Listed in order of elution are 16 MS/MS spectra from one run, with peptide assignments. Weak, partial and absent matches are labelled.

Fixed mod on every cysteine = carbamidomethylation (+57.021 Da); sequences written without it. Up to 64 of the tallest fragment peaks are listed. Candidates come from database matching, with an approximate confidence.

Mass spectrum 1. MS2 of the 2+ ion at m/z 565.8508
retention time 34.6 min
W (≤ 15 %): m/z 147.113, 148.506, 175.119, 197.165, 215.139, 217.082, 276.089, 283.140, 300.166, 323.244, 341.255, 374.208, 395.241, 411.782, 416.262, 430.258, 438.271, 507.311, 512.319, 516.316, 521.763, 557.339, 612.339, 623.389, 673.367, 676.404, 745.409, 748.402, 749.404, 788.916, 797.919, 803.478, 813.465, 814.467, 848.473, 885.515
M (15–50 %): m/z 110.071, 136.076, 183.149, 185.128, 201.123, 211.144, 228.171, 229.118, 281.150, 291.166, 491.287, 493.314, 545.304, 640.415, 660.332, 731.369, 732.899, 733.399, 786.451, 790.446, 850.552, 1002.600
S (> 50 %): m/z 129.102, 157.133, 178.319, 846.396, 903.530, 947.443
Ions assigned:
* 136.076 = Imm-Y
* 211.144 = b2-17
* 228.171 = b2
* 281.150 = y2
* 300.166 = internal NGK
* 323.244 = b3-18
* 341.255 = b3
* 374.208 = internal PLY
* 438.271 = b4-17
* 491.287 = y4
* 507.311 = b9^2
* 512.319 = b5
* 557.339 = precursor-17^2
* 623.389 = b6-17
* 640.415 = b6
* 676.404 = y6
* 790.446 = y7
* 850.552 = b8
* 903.530 = y8
* 1002.600 = y9
Top hit: KVLNGKPLYV (confident, 99%)
Mods: none; Formula: C54H91N13O13; Precursor mass error: +1.0 ppm; Intensity explained: 29%; Peptide ends: one end was not made by the enzyme; Residues whose order the peaks leave open: P7-L8

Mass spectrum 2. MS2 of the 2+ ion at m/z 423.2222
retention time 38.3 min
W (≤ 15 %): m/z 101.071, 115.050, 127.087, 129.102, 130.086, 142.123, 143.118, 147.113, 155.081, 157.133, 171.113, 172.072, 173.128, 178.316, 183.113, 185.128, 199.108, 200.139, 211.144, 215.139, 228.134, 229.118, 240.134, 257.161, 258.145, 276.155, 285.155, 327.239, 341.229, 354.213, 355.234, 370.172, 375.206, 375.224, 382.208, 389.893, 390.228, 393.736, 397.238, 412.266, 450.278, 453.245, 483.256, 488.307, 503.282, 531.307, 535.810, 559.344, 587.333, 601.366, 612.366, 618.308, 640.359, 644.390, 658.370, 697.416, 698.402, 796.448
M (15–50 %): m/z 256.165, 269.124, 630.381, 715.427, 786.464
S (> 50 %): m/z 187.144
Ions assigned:
* 101.071 = Imm-Q
* 115.050 = b1
* 129.102 = y1-18
* 130.086 = y1-17
* 147.113 = y1
* 200.139 = a2
* 228.134 = b2
* 258.145 = y2-18
* 276.155 = y2
* 503.282 = y4
* 618.308 = y5
Top hit: [+43.0058]-ALDVQEK (unlikely, 35%)

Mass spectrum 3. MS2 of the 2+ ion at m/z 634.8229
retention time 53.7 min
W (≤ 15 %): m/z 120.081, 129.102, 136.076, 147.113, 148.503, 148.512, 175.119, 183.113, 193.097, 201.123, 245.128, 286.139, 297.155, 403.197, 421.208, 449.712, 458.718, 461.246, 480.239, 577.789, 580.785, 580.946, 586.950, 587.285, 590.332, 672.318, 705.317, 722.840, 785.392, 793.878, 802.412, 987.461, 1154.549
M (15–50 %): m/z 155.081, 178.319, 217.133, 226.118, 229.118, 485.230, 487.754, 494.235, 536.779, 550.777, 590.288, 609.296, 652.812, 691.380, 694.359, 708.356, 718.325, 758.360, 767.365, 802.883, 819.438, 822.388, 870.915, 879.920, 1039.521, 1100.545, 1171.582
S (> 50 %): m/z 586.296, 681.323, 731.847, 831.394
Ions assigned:
* 129.102 = y1-18
* 136.076 = Imm-Y
* 147.113 = y1
* 201.123 = a2
* 229.118 = b2
* 286.139 = b3
* 590.332 = y5
* 691.380 = y6
* 802.412 = y7-17
* 819.438 = y7
* 1039.521 = y9
* 1154.549 = y10
Top hit: LDGYQTCALVK via the M+1 peak (possible, 45%); LDGYQTCAVIK via the M+1 peak (possible, 40%)

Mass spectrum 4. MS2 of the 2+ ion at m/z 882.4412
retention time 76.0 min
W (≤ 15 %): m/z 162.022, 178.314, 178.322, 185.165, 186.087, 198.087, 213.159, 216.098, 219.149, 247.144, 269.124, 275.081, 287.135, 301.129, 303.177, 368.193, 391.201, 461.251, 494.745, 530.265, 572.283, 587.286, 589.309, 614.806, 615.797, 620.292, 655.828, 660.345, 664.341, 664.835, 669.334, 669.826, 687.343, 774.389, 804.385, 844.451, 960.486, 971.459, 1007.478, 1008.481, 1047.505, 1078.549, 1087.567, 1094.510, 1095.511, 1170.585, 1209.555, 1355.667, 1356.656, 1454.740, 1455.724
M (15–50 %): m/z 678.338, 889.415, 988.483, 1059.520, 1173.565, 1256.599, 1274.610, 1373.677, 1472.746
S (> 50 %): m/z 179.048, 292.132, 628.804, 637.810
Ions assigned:
* 179.048 = y1
* 185.165 = internal VL-28
* 186.087 = internal NA
* 198.087 = internal NT-18
* 213.159 = internal VL
* 216.098 = internal NT
* 269.124 = internal ANT-18
* 287.135 = internal ANT
* 292.132 = y2
* 391.201 = y3
* 461.251 = b4
* 494.745 = b9^2
* 530.265 = b10^2
* 572.283 = b5-17
* 587.286 = b11^2
* 589.309 = b5
* 628.804 = b12-18^2
* 637.810 = b12^2
* 660.345 = b6
* 678.338 = b13-18^2
* 687.343 = b13^2
* 774.389 = b7
* 889.415 = b8
* 960.486 = a9
* 971.459 = b9-17
* 988.483 = b9
* 1059.520 = b10
* 1173.565 = b11
* 1256.599 = b12-18
* 1274.610 = b12
* 1355.667 = b13-18
* 1356.656 = b13-17
* 1373.677 = b13
* 1454.740 = b14-18
* 1455.724 = b14-17
* 1472.746 = b14
Top hit: KFNAQANDVANTVVLC (confident, 99%)
Mods: only the fixed ones; Formula: C75H122N22O25S; Precursor mass error: +0.4 ppm; Intensity explained: 81%; Peptide ends: one end was not made by the enzyme; Residues whose order the peaks leave open: K1-A4

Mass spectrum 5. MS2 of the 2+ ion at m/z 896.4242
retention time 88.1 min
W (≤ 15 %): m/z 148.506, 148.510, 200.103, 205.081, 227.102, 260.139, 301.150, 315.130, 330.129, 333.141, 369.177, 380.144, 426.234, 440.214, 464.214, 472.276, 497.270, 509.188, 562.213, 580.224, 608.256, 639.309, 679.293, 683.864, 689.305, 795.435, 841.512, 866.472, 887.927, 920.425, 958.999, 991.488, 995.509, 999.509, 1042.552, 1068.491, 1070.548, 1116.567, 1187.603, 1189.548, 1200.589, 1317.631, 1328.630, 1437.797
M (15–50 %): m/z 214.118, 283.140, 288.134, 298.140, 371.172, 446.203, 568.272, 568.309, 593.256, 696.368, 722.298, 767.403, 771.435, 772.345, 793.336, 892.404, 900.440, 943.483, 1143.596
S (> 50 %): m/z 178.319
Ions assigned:
* 205.081 = y2
* 214.118 = b2
* 283.140 = b3-18
* 298.140 = internal PAE
* 301.150 = b3
* 315.130 = y3-18
* 330.129 = internal EEA
* 333.141 = y3
* 369.177 = internal PAEA
* 380.144 = internal SYE
* 426.234 = internal KPAE
* 440.214 = internal PAEAA
* 446.203 = b4-18
* 464.214 = b4
* 509.188 = internal SYEE
* 568.272 = internal PAEAAQ
* 593.256 = b5
* 722.298 = b6
* 772.345 = y8
* 793.336 = b7
* 892.404 = b8
* 900.440 = y9
* 999.509 = y10
* 1070.548 = y11
* 1317.631 = b12
* 1328.630 = y13
Top hit: [+43.0058]-AVSYEEAVKPAEAAQAD (probable, 90%)
Mods: carbamylation on the N-terminus; Formula: C76H118N20O30; Precursor mass error: +0.9 ppm; Intensity explained: 46%; Residues whose order the peaks leave open: A1-V2, P10-E12, A16-D17

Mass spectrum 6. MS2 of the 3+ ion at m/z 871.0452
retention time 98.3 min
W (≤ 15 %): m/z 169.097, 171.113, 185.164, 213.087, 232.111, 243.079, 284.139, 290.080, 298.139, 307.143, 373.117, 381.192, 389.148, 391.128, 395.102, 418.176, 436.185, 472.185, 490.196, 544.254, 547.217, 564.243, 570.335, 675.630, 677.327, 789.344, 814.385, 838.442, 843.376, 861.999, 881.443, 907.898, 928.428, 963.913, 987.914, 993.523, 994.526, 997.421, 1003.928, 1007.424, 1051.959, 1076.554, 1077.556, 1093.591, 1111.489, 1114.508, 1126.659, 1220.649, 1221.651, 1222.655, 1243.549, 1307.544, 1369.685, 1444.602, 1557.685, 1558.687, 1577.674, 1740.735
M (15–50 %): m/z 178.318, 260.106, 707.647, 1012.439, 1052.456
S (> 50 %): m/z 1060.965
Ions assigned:
* 232.111 = a2
* 260.106 = b2
* 284.139 = internal PW
* 290.080 = internal CE
* 307.143 = y2
* 373.117 = internal CET-18
* 381.192 = internal PPW
* 389.148 = b3
* 391.128 = internal CET
* 418.176 = y3-18
* 436.185 = y3
* 472.185 = b4-18
* 490.196 = b4
* 544.254 = internal PPWY
* 547.217 = y4-17
* 564.243 = y4
* 677.327 = y5
* 789.344 = y12^2
* 814.385 = y6
* 928.428 = y7
* 963.913 = y14^2
* 1003.928 = y15-17^2
* 1012.439 = y15^2
* 1051.959 = y16-18^2
* 1052.456 = y16-17^2
* 1060.965 = y16^2
* 1111.489 = y17^2
* 1114.508 = y8
* 1243.549 = y9
* 1577.674 = y12
* 1740.735 = y13
Top hit: VCETPPWYGNYEWNHLQECK via the M+1 peak (confident, 99%)
Mods: only the fixed ones; Formula: C117H160N30O35S2; Intensity explained: 64%; Residues whose order the peaks leave open: V1-C2, G9-Y11, C19-K20

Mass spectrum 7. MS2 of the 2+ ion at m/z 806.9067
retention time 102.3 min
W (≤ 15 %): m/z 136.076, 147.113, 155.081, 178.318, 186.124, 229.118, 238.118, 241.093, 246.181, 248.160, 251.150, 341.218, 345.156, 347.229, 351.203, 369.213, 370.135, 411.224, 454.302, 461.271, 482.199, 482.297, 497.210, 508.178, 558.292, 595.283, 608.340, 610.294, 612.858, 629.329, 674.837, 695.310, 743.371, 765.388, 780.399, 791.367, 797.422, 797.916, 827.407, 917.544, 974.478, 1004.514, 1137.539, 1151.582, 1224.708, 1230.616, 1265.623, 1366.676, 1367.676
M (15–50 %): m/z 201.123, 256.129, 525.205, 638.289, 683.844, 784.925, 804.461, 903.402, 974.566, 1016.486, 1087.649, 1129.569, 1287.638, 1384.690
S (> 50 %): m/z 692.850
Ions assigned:
* 136.076 = Imm-Y
* 147.113 = y1
* 155.081 = internal PG
* 201.123 = a2
* 229.118 = b2
* 238.118 = internal PGT-18
* 248.160 = y2
* 256.129 = internal PGT
* 369.213 = internal PGTL
* 411.224 = y3
* 482.297 = internal PGTLL
* 558.292 = y4
* 629.329 = y5
* 683.844 = y12-18^2
* 692.850 = y12^2
* 743.371 = y6
* 903.402 = y7
* 1016.486 = y8
* 1129.569 = y9
* 1230.616 = y10
* 1287.638 = y11
* 1366.676 = y12-18
* 1367.676 = y12-17
* 1384.690 = y12
Top hit: VQ[+0.9840]PGTLLCNAFYTK (probable, 90%)
Mods: deamidation on Q2; Formula: C73H113N17O22S; Precursor mass error: +1.3 ppm; Intensity explained: 53%; Residues whose order the peaks leave open: V1-Q2

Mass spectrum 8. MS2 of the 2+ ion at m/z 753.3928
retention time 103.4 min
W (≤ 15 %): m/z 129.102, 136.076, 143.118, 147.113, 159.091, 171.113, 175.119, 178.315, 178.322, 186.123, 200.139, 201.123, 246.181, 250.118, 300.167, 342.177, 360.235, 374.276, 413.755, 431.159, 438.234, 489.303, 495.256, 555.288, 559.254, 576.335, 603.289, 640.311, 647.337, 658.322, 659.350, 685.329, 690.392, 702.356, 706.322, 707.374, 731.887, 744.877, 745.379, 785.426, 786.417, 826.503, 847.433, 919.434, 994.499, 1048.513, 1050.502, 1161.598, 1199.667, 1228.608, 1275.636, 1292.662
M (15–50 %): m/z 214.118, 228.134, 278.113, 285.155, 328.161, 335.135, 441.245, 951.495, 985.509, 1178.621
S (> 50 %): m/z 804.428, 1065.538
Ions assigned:
* 129.102 = y1-18
* 147.113 = y1
* 186.123 = a2
* 200.139 = internal LN-28
* 214.118 = b2
* 228.134 = internal LN
* 246.181 = y2
* 300.167 = a3
* 328.161 = b3
* 342.177 = internal NLN
* 374.276 = y3
* 431.159 = internal PMSD
* 441.245 = b4
* 489.303 = y4
* 555.288 = b5
* 559.254 = internal PMSDK
* 576.335 = y5
* 658.322 = internal PMSDKV
* 685.329 = b6-17
* 702.356 = b6
* 707.374 = y6
* 744.877 = precursor-17^2
* 745.379 = precursor-17^2 iso1
* 786.417 = y7-18
* 804.428 = y7
* 951.495 = y8
* 1048.513 = y9-17
* 1065.538 = y9
* 1161.598 = y10-17
* 1178.621 = y10
* 1275.636 = y11-17
* 1292.662 = y11
Top hit: [+43.0058]-GLNLNFPMSDKVK (probable, 85%)
Mods: carbamylation on the N-terminus; Formula: C66H108N18O20S; Precursor mass error: +0.2 ppm; Intensity explained: 65%; Residues whose order the peaks leave open: G1-L2

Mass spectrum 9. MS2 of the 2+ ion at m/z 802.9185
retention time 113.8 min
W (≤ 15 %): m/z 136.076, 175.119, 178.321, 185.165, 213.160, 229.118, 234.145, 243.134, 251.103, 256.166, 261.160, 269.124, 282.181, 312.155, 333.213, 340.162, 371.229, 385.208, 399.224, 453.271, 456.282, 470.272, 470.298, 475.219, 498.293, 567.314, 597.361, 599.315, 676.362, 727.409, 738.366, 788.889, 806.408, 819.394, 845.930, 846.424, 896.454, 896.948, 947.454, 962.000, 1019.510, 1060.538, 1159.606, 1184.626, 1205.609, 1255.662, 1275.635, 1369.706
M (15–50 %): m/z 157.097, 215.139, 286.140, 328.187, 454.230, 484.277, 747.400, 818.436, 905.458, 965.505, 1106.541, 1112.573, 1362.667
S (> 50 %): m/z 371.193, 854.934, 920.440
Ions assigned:
* 175.119 = y1
* 286.140 = b3
* 328.187 = internal DLV
* 371.229 = a4
* 385.208 = internal GDLV
* 399.224 = b4
* 470.298 = a5
* 498.293 = b5
* 567.314 = b6-18
* 920.440 = y8
* 1019.510 = y9
* 1106.541 = y10
* 1205.609 = y11
Top hit: IGDLVSVPFNVACGR via the M+1 peak (possible, 45%); LGDLVSVPFNVACGR via the M+1 peak (possible, 45%)

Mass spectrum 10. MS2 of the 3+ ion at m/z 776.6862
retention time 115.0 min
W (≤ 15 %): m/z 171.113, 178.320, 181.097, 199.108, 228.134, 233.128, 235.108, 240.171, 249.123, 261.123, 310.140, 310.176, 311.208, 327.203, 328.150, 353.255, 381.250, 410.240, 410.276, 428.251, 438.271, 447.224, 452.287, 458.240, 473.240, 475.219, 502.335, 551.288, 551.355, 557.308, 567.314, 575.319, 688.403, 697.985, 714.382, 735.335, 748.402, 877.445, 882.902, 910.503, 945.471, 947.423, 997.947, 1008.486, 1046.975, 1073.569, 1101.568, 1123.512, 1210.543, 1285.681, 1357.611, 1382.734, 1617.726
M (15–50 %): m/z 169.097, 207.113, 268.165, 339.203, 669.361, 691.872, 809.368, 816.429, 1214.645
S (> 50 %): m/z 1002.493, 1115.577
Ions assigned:
* 207.113 = a2
* 235.108 = b2
* 428.251 = y4-17
* 697.985 = y18^3
* 809.368 = y14^2
* 882.902 = y15^2
* 947.423 = y16^2
* 997.947 = y17^2
* 1210.543 = y11
* 1357.611 = y12
* 1617.726 = y14
Top hit: AYPTEFPYFTDMAMDTNIAK via the M+2 peak (likely, 75%)

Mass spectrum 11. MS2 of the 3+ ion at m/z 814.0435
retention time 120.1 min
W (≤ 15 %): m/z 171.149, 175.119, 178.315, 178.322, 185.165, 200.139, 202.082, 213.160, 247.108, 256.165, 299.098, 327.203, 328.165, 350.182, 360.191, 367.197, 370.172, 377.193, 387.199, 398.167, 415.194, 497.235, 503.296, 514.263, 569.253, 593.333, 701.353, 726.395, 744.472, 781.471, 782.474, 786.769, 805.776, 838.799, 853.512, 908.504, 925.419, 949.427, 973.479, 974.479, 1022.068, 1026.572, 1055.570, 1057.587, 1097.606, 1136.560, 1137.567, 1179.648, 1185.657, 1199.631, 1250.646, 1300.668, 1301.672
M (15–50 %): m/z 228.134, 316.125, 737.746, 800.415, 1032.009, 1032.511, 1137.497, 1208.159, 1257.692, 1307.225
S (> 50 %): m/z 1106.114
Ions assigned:
* 175.119 = y1
* 202.082 = a2
* 726.395 = y6
* 973.479 = y8-17
* 974.479 = y18-18^2
* 1032.009 = y19^2
* 1032.511 = y19^2 iso1
Top hit: DNM[+15.9949]PFGRPGAGEFGTYFIGYAR via the M+1 peak (possible, 45%); DN[+0.9840]M[+15.9949]PFGRPGAGEFGTYFIGYAR (unlikely, 10%)

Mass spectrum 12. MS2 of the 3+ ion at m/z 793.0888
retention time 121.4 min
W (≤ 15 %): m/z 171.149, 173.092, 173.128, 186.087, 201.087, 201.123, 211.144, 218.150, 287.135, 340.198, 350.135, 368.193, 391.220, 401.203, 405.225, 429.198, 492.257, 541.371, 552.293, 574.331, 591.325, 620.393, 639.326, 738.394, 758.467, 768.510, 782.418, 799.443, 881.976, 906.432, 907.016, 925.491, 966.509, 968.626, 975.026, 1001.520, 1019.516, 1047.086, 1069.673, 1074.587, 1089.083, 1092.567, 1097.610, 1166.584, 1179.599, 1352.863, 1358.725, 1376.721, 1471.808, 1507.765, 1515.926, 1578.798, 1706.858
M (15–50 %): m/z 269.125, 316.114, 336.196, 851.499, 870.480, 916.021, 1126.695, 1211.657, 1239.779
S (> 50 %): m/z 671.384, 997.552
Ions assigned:
* 173.092 = a2
* 201.087 = b2
* 211.144 = internal PL
* 316.114 = b3
* 336.196 = y7^2
* 391.220 = y8-18^2
* 401.203 = a4
* 405.225 = internal PGHI
* 429.198 = b4
* 492.257 = y10-18^2
* 552.293 = internal PGHIF
* 574.331 = y6
* 671.384 = y7
* 782.418 = y8-17
* 799.443 = y8
* 870.480 = y9
* 881.976 = y17^2
* 906.432 = b9
* 925.491 = y18^2
* 966.509 = y19-17^2
* 975.026 = y19^2
* 1001.520 = y10
* 1019.516 = b10
* 1089.083 = y21^2
* 1166.584 = b11
* 1211.657 = y12
* 1358.725 = y13
* 1376.721 = b13
* 1471.808 = y14
* 1507.765 = b14
* 1578.798 = b15
* 1706.858 = b16
Top hit: AEDIVSPGHIFPLMAQPGGTLAR (probable, 90%)
Mods: none; Formula: C106H169N29O31S; Precursor mass error: +7.8 ppm; Intensity explained: 53%; Residues whose order the peaks leave open: A1-E2, P7-H9, P12-L13, G18-R23

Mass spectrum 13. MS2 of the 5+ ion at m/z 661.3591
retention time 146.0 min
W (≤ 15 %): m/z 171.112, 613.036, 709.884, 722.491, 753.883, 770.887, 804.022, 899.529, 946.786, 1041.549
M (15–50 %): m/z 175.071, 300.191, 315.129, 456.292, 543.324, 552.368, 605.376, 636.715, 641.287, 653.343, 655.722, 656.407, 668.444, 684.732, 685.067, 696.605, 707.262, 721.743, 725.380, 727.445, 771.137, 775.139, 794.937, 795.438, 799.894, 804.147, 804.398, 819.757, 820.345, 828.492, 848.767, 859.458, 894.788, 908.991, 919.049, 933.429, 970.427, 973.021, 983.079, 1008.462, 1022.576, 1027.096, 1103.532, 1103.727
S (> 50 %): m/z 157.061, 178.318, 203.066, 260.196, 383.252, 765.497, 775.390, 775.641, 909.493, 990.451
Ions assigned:
* 383.252 = y7^2
* 552.368 = y10^2
* 613.036 = y16^3
* 636.715 = y17^3
* 655.722 = y18^3
* 668.444 = y6
* 684.732 = y19^3
* 685.067 = y19^3 iso1
* 707.262 = b6-18
* 722.491 = y13^2
* 765.497 = y7
* 804.022 = y14^2
* 820.345 = b7-18
* 919.049 = y16^2
* 933.429 = b8-18
* 970.427 = b18-18^2
* 983.079 = y18^2
* 990.451 = b9-18
* 1008.462 = b9
* 1103.532 = b10-18
* 1103.727 = y10
Top hit: EDDLDHILGLESGADDYVIKPIKPPVLLAR via the M+1 peak (probable, 90%)
Mods: none; Formula: C149H241N37O47; Intensity explained: 30%; Residues whose order the peaks leave open: E1-G9, L10-E11, V18-K20, P21-K23, P25-R30

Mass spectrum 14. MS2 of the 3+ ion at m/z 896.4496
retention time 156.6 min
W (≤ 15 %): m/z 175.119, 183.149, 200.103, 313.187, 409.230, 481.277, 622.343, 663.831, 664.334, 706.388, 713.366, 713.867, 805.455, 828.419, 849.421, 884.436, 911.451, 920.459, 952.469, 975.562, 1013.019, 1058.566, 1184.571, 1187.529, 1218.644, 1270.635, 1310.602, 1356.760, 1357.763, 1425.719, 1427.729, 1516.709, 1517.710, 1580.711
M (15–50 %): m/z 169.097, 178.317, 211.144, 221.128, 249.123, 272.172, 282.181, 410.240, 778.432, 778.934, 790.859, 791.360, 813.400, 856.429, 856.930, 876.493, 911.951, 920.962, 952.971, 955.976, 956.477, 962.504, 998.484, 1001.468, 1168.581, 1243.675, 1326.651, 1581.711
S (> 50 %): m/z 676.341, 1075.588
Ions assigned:
* 175.119 = y1
* 200.103 = b2
* 706.388 = y6
* 805.455 = y7
* 876.493 = y8
* 975.562 = y9
* 1218.644 = y11
* 1270.635 = y26-18^2
Top hit: QAAEAGNSAPAMLNAANEVAVAAFLER via the M+1 peak (probable, 85%); EAAEAGNSAPAMLNAANEVAVAAFLER (unlikely, 5%)
Mods: none; Formula: C114H184N34O39S; Intensity explained: 8%; Residues whose order the peaks leave open: Q1-A2, A3-A16, N17-E18, A22-E26

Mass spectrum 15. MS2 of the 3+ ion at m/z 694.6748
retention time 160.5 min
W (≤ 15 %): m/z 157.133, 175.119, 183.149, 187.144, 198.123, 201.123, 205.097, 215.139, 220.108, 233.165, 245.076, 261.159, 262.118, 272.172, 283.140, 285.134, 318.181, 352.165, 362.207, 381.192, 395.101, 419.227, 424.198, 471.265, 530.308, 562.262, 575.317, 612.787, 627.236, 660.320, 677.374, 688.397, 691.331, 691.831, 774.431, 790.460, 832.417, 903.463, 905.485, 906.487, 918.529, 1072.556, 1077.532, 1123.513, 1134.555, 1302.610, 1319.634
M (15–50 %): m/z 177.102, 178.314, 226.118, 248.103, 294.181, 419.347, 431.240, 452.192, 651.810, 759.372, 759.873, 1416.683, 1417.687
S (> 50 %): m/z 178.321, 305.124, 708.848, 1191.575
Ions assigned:
* 177.102 = internal FG-28
* 187.144 = internal IT-28
* 198.123 = internal PQ-28
* 205.097 = internal FG
* 215.139 = internal IT
* 220.108 = a2
* 226.118 = internal PQ
* 233.165 = internal FI-28
* 248.103 = b2
* 261.159 = internal FI
* 283.140 = internal PQG
* 285.134 = internal HF
* 294.181 = y2
* 305.124 = b3
* 318.181 = internal GFI
* 352.165 = internal FGF
* 362.207 = internal FIT
* 419.227 = internal GFIT
* 424.198 = a4
* 431.240 = y3
* 452.192 = b4
* 530.308 = y4
* 651.810 = y12-17^2
* 660.320 = y12^2
* 677.374 = y5
* 708.848 = y13^2
* 759.372 = y14^2
* 759.873 = y14^2 iso1
* 790.460 = y6
* 905.485 = y7
* 906.487 = y7 iso1
* 1077.532 = y9
* 1134.555 = y10
* 1191.575 = y11
* 1302.610 = y12-17
* 1319.634 = y12
* 1416.683 = y13
* 1417.687 = y13 iso1
Top hit: [+43.0058]-GFGFITPQGGGDDLFVHFK (probable, 85%)
Mods: carbamylation on the N-terminus; Formula: C98H136N24O27; Precursor mass error: +0.9 ppm; Intensity explained: 76%; Residues whose order the peaks leave open: G1-F2, G11-D12, F18-K19

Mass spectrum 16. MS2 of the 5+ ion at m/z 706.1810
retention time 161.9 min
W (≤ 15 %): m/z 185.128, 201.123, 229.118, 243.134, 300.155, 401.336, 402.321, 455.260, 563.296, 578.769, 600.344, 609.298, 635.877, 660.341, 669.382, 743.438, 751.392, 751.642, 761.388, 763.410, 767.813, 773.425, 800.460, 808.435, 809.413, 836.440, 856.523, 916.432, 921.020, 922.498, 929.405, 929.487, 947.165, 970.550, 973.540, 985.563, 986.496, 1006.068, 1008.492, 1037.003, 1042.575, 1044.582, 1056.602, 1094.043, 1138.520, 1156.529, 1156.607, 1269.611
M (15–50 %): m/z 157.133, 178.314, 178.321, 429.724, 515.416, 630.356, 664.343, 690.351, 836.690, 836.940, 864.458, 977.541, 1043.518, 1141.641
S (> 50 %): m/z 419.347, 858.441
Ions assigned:
* 157.133 = a2
* 185.128 = b2
* 300.155 = b3
* 635.877 = y11^2
* 660.341 = y5
* 773.425 = y6
* 808.435 = b7-18
* 973.540 = y8
* 1008.492 = b19^2
* 1044.582 = y9
Top hit: ALDLLYHEAGAEPHAVAEQIQLLASLLQDNRK (probable, 90%)
Mods: none; Formula: C156H252N44O49; Precursor mass error: +3.0 ppm; Intensity explained: 11%; Peptide ends: one end was not made by the enzyme; Residues whose order the peaks leave open: A1-L2, L4-Q19, I20-Q21, S25-L26, Q28-K32

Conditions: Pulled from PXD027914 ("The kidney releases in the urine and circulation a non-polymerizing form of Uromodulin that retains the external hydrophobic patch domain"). Experimental condition: organism: Homo sapiens; method: Orbitrap Fusion Lumos, trypsin digest, EThcD. Proteolytic enzyme: trypsin. Tandem mass spectra were obtained by HCD.